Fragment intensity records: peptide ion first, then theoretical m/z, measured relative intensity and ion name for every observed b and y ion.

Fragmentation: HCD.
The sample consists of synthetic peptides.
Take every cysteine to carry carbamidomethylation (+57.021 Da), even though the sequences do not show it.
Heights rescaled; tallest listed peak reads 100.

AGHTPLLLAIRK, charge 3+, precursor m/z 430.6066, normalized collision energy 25
1) 129.066  2 b2
2) 147.113  3 y1
3) 232.616  1 b5^2+
4) 244.171  12 y4^2+
5) 266.125  6 b3
6) 289.158  7 b6^2+
7) 300.713  32 y5^2+
8) 303.214  4 y2
9) 345.700  10 b7^2+
10) 357.255  10 y6^2+
11) 367.172  14 b4
12) 402.242  7 b8^2+
13) 416.298  26 y3
14) 462.324  8 y8^2+
15) 464.225  2 b5
16) 487.335  100 y4
17) 512.847  17 y9^2+
18) 572.353  4 b11^2+
19) 577.309  46 b6
20) 581.377  3 y10^2+
21) 600.419  76 y5
22) 609.888  1 y11^2+
23) 690.393  39 b7
24) 713.503  15 y6
25) 803.477  4 b8
26) 923.640  2 y8

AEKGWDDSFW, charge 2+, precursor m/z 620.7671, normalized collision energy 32
1) 201.087  6 b2
2) 205.097  100 y1
3) 329.182  2 b3
4) 352.166  26 y2
5) 386.203  4 b4
6) 401.672  2 b7^2+
7) 445.188  3 b8^2+
8) 572.283  9 b5
9) 585.249  1 y9^2+
10) 687.310  11 b6
11) 802.337  11 b7
12) 889.369  21 b8
13) 1036.437  25 b9
14) 1040.447  7 y8

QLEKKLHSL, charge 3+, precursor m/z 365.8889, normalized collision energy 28
1) 110.071  34 immonium H
2) 132.102  78 y1
3) 219.134  100 y2
4) 242.150  7 b2
5) 299.190  12 y5^2+
6) 356.193  39 y3
7) 363.237  56 y6^2+
8) 371.193  5 b3
9) 427.758  22 y7^2+
10) 439.266  17 b7^2+
11) 469.277  37 y4
12) 482.782  95 b8^2+
13) 484.300  51 y8^2+
14) 499.287  5 b4
15) 597.372  37 y5
16) 725.467  12 y6
17) 854.509  5 y7

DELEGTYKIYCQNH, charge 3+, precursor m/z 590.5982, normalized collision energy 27
1) 156.077  61 y1
2) 245.077  96 b2
3) 270.120  5 y2
4) 358.161  20 b3
5) 361.140  4 y5^2+
6) 481.729  5 y7^2+
7) 487.203  5 b4
8) 558.209  14 y4
9) 563.261  16 y8^2+
10) 613.785  9 y9^2+
11) 642.296  100 y10^2+
12) 706.817  92 y11^2+
13) 721.272  20 y5
14) 763.359  94 y12^2+
15) 834.356  15 y6
16) 962.451  5 y7
17) 1125.515  2 y8

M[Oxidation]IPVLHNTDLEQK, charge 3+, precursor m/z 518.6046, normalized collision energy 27
1) 147.113  1 y1
2) 261.127  8 b2
3) 275.171  3 y2
4) 404.214  1 y3
5) 492.741  4 y8^2+
6) 517.298  3 y4
7) 549.283  9 y9^2+
8) 598.817  3 y10^2+
9) 632.325  2 y5
10) 647.344  100 y11^2+
11) 703.886  2 y12^2+
12) 733.373  2 y6
13) 847.416  5 y7
14) 984.474  5 y8
15) 1097.559  3 y9

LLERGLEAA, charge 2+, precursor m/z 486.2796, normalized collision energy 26
1) 161.092  50 y2
2) 227.175  22 b2
3) 290.135  3 y3
4) 356.218  7 b3
5) 406.237  12 b7^2+
6) 441.756  9 b8^2+
7) 512.319  4 b4
8) 569.341  3 b5
9) 616.341  8 y6
10) 682.425  24 b6
11) 745.384  60 y7
12) 811.467  100 b7
13) 858.468  22 y8
14) 882.504  26 b8

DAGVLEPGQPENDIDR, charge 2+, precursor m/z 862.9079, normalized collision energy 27
1) 175.119  2 y1
2) 187.071  2 b2
3) 244.093  16 b3
4) 290.146  1 y2
5) 343.161  21 b4
6) 403.230  2 y3
7) 456.245  10 b5
8) 570.768  19 y10^2+
9) 585.288  12 b6
10) 632.300  2 y5
11) 635.289  2 y11^2+
12) 858.395  29 y7
13) 867.421  3 b9
14) 986.454  2 y8
15) 1043.475  4 y9
16) 1140.528  100 y10
17) 1269.571  16 y11
18) 1382.655  15 y12

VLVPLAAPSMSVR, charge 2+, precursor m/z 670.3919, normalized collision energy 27
1) 213.160  50 b2
2) 312.228  9 b3
3) 514.781  100 y10^2+
4) 564.316  16 y11^2+
5) 593.402  2 b6
6) 664.439  1 b7
7) 676.345  35 y6
8) 747.382  18 y7
9) 818.419  33 y8
10) 931.503  8 y9
11) 1028.556  72 y10
12) 1127.624  4 y11